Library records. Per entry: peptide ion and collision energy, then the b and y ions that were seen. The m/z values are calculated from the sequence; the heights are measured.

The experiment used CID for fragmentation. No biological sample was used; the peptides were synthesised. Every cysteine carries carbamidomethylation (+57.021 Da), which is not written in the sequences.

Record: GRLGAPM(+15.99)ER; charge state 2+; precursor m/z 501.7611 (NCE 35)
1) 175.119 | 71 [y1]
2) 214.130 | 47 [b2]
3) 274.628 | 2 [y4 2+]
4) 276.666 | 6 [b6 2+]
5) 304.162 | 16 [y2]
6) 310.147 | 16 [y5 2+]
7) 327.214 | 12 [b3]
8) 338.658 | 2 [y6 2+]
9) 350.184 | 6 [b7 2+]
10) 384.235 | 16 [b4]
11) 395.200 | 12 [y7 2+]
12) 414.705 | 4 [b8 2+]
13) 451.197 | 4 [y3]
14) 455.272 | 100 [b5]
15) 473.250 | 10 [y8 2+]
16) 548.250 | 67 [y4]
17) 552.325 | 6 [b6]
18) 619.287 | 14 [y5]
19) 676.308 | 69 [y6]
20) 699.361 | 29 [b7]
21) 789.392 | 96 [y7]
22) 828.403 | 78 [b8]

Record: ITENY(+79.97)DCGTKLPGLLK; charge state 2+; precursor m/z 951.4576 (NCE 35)
1) 344.182 | 1 [b3]
2) 373.281 | 4 [y3]
3) 430.302 | 6 [y4]
4) 458.225 | 2 [b4]
5) 527.355 | 100 [y5]
6) 543.821 | 4 [y10 2+]
7) 601.334 | 3 [y11 2+]
8) 640.439 | 27 [y6]
9) 688.284 | 3 [b11 2+]
10) 701.254 | 6 [b5]
11) 722.849 | 6 [y12 2+]
12) 736.810 | 95 [b12 2+]
13) 765.321 | 3 [b13 2+]
14) 768.534 | 20 [y7]
15) 779.870 | 32 [y13 2+]
16) 816.281 | 26 [b6]
17) 821.863 | 6 [b14 2+]
18) 844.392 | 12 [y14 2+]
19) 869.582 | 25 [y8]
20) 878.405 | 17 [b15 2+]
21) 894.916 | 30 [y15 2+]
22) 926.603 | 25 [y9]
23) 976.312 | 5 [b7]
24) 1033.333 | 3 [b8]
25) 1086.634 | 53 [y10]
26) 1134.381 | 12 [b9]
27) 1201.661 | 25 [y11]
28) 1262.476 | 18 [b10]
29) 1375.560 | 55 [b11]
30) 1444.691 | 5 [y12]
31) 1472.613 | 30 [b12]
32) 1529.634 | 2 [b13]
33) 1558.734 | 2 [y13]
34) 1642.718 | 12 [b14]
35) 1687.776 | 2 [y14]
36) 1755.802 | 10 [b15]

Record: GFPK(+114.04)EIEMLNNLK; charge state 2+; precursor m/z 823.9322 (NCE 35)
1) 488.283 | 3 [y4]
2) 544.288 | 1 [b4]
3) 601.367 | 2 [y5]
4) 673.330 | 2 [b5]
5) 721.887 | 100 [y11 2+]
6) 732.407 | 3 [y6]
7) 750.879 | 1 [b12 2+]
8) 786.414 | 2 [b6]
9) 795.421 | 5 [y12 2+]
10) 861.450 | 3 [y7]
11) 915.457 | 2 [b7]
12) 974.534 | 3 [y8]
13) 1046.498 | 1 [b8]
14) 1103.577 | 4 [y9]
15) 1159.582 | 3 [b9]

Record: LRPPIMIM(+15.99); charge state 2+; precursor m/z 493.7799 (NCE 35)
1) 166.053 | 34 [y1]
2) 270.192 | 54 [b2]
3) 279.137 | 40 [y2]
4) 354.715 | 5 [b6 2+]
5) 367.245 | 1 [b3]
6) 410.178 | 20 [y3]
7) 411.257 | 20 [b7 2+]
8) 437.238 | 8 [y7 2+]
9) 464.298 | 3 [b4]
10) 577.382 | 22 [b5]
11) 620.315 | 2 [y5]
12) 708.423 | 60 [b6]
13) 717.367 | 100 [y6]
14) 821.507 | 76 [b7]

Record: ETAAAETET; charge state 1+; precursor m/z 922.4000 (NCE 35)
1) 302.135 | 1 [b3]
2) 350.156 | 2 [y3]
3) 373.172 | 1 [b4]
4) 444.209 | 7 [b5]
5) 479.198 | 2 [y4]
6) 550.235 | 5 [y5]
7) 573.251 | 33 [b6]
8) 621.273 | 5 [y6]
9) 674.299 | 32 [b7]
10) 692.310 | 6 [y7]
11) 793.357 | 1 [y8]
12) 803.342 | 100 [b8]

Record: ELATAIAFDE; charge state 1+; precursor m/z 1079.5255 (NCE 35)
1) 410.156 | 4 [y3]
2) 415.219 | 2 [b4]
3) 481.193 | 5 [y4]
4) 486.256 | 15 [b5]
5) 594.277 | 31 [y5]
6) 599.340 | 64 [b6]
7) 665.314 | 12 [y6]
8) 670.377 | 66 [b7]
9) 766.362 | 21 [y7]
10) 817.445 | 94 [b8]
11) 837.399 | 12 [y8]
12) 932.472 | 100 [b9]
13) 950.483 | 2 [y9]

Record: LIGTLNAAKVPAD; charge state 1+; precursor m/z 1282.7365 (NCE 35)
1) 683.409 | 1 [b7]
2) 754.446 | 3 [b8]
3) 882.541 | 9 [b9]
4) 981.609 | 100 [b10]
5) 1056.568 | 1 [y11]
6) 1149.699 | 5 [b12]

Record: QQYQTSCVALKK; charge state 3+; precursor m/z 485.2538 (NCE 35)
1) 359.718 | 4 [y6 2+]
2) 403.234 | 21 [y7 2+]
3) 453.758 | 50 [y8 2+]
4) 459.329 | 8 [y4]
5) 517.787 | 21 [y9 2+]
6) 599.318 | 100 [y10 2+]
7) 654.324 | 4 [b11 2+]
8) 718.428 | 12 [y6]

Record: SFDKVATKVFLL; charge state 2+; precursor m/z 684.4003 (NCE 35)
1) 235.108 | 6 [b2]
2) 245.186 | 11 [y2]
3) 324.671 | 1 [b6 2+]
4) 350.135 | 10 [b3]
5) 375.195 | 2 [b7 2+]
6) 392.254 | 5 [y3]
7) 439.243 | 2 [b8 2+]
8) 445.789 | 2 [y8 2+]
9) 478.230 | 20 [b4]
10) 488.777 | 31 [b9 2+]
11) 491.323 | 5 [y4]
12) 509.837 | 29 [y9 2+]
13) 562.311 | 21 [b10 2+]
14) 567.350 | 25 [y10 2+]
15) 577.298 | 73 [b5]
16) 619.418 | 100 [y5]
17) 640.884 | 14 [y11 2+]
18) 648.335 | 48 [b6]
19) 720.465 | 27 [y6]
20) 749.383 | 32 [b7]
21) 791.503 | 77 [y7]
22) 877.478 | 24 [b8]
23) 890.571 | 49 [y8]
24) 976.546 | 45 [b9]
25) 1018.666 | 6 [y9]
26) 1123.615 | 27 [b10]
27) 1133.693 | 6 [y10]
28) 1236.699 | 4 [b11]

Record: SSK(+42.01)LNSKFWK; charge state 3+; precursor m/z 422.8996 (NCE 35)
1) 147.113 | 25 [y1]
2) 175.071 | 15 [b2]
3) 240.634 | 1 [y3 2+]
4) 333.192 | 2 [y2]
5) 345.177 | 7 [b3]
6) 348.197 | 8 [y5 2+]
7) 394.219 | 18 [b7 2+]
8) 405.219 | 23 [y6 2+]
9) 458.261 | 2 [b4]
10) 461.761 | 56 [y7 2+]
11) 480.261 | 7 [y3]
12) 546.814 | 100 [y8 2+]
13) 560.793 | 8 [b9 2+]
14) 590.330 | 28 [y9 2+]
15) 695.388 | 1 [y5]
16) 809.430 | 1 [y6]
17) 934.499 | 1 [b8]

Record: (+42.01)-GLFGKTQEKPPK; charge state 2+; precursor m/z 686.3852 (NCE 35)
1) 213.123 | 8 [b2]
2) 244.166 | 17 [y2]
3) 323.682 | 21 [b6 2+]
4) 341.218 | 95 [y3]
5) 360.192 | 13 [b3]
6) 363.711 | 2 [y6 2+]
7) 414.235 | 1 [y7 2+]
8) 417.213 | 9 [b4]
9) 452.232 | 2 [b8 2+]
10) 469.313 | 34 [y4]
11) 478.282 | 3 [y8 2+]
12) 506.793 | 11 [y9 2+]
13) 516.280 | 1 [b9 2+]
14) 545.308 | 6 [b5]
15) 564.806 | 4 [b10 2+]
16) 580.327 | 28 [y10 2+]
17) 598.356 | 7 [y5]
18) 613.332 | 6 [b11 2+]
19) 636.869 | 10 [y11 2+]
20) 646.356 | 11 [b6]
21) 726.414 | 8 [y6]
22) 774.414 | 10 [b7]
23) 827.462 | 44 [y7]
24) 903.457 | 33 [b8]
25) 955.557 | 7 [y8]
26) 1012.579 | 22 [y9]
27) 1031.552 | 100 [b9]
28) 1128.605 | 7 [b10]
29) 1159.647 | 4 [y10]

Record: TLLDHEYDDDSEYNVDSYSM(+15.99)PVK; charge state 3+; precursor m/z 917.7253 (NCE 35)
1) 343.234 | 17 [y3]
2) 355.179 | 1 [b6 2+]
3) 443.250 | 1 [b4]
4) 490.269 | 10 [y4]
5) 494.225 | 2 [b8 2+]
6) 521.250 | 2 [y9 2+]
7) 577.301 | 24 [y5]
8) 578.271 | 10 [y10 2+]
9) 580.309 | 1 [b5]
10) 609.251 | 3 [b10 2+]
11) 652.768 | 2 [b11 2+]
12) 659.803 | 6 [y11 2+]
13) 709.352 | 3 [b6]
14) 717.289 | 12 [b12 2+]
15) 724.324 | 4 [y12 2+]
16) 740.365 | 18 [y6]
17) 767.840 | 3 [y13 2+]
18) 798.820 | 24 [b13 2+]
19) 825.354 | 5 [y14 2+]
20) 827.397 | 24 [y7]
21) 855.842 | 44 [b14 2+]
22) 872.415 | 6 [b7]
23) 882.867 | 4 [y15 2+]
24) 905.376 | 81 [b15 2+]
25) 940.381 | 1 [y16 2+]
26) 942.424 | 100 [y8]
27) 962.890 | 19 [b16 2+]
28) 987.442 | 5 [b8]
29) 1006.406 | 14 [b17 2+]
30) 1021.912 | 3 [y17 2+]
31) 1041.492 | 24 [y9]
32) 1086.433 | 1 [y18 2+]
33) 1087.937 | 18 [b18 2+]
34) 1102.469 | 4 [b9]
35) 1131.453 | 19 [b19 2+]
36) 1154.963 | 1 [y19 2+]
37) 1155.535 | 23 [y10]
38) 1204.971 | 50 [b20 2+]
39) 1217.496 | 7 [b10]
40) 1269.018 | 2 [y21 2+]
41) 1303.032 | 61 [b22 2+]
42) 1304.528 | 42 [b11]
43) 1318.598 | 7 [y11]
44) 1433.570 | 16 [b12]
45) 1447.641 | 1 [y12]
46) 1596.634 | 6 [b13]
47) 1710.677 | 2 [b14]

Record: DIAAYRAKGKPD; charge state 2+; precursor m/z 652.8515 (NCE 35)
1) 229.118 | 1 [b2]
2) 231.098 | 32 [y2]
3) 300.155 | 5 [b3]
4) 359.193 | 7 [y3]
5) 386.227 | 1 [y7 2+]
6) 416.214 | 10 [y4]
7) 503.277 | 6 [y9 2+]
8) 534.256 | 8 [b5]
9) 537.806 | 69 [b10 2+]
10) 538.796 | 30 [y10 2+]
11) 544.309 | 7 [y5]
12) 586.333 | 31 [b11 2+]
13) 595.338 | 100 [y11 2+]
14) 615.346 | 4 [y6]
15) 690.357 | 5 [b6]
16) 761.394 | 4 [b7]
17) 771.447 | 5 [y7]
18) 889.489 | 28 [b8]
19) 934.510 | 8 [y8]
20) 946.510 | 8 [b9]
21) 1005.548 | 3 [y9]
22) 1074.605 | 59 [b10]
23) 1076.585 | 9 [y10]